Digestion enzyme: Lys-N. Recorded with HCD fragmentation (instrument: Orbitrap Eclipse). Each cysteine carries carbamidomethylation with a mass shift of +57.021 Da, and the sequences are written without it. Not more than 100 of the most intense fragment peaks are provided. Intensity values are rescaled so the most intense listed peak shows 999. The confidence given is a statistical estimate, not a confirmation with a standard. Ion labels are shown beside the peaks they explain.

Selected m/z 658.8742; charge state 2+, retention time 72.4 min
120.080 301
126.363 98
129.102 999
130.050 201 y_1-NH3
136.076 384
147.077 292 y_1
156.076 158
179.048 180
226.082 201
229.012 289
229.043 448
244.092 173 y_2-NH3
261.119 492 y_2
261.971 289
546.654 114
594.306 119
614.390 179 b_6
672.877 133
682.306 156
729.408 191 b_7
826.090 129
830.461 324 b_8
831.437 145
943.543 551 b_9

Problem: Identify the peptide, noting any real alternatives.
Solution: KTSIAIDTIINQ 99%

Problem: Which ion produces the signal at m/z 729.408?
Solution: Peak m/z 729.408 -> b_7: the first 7 residues (KTSIAID), charge 1+.

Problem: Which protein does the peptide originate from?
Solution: ATP synthase F(1) complex subunit alpha, mitochondrial (ATP5F1A, P25705), residues 218 to 229.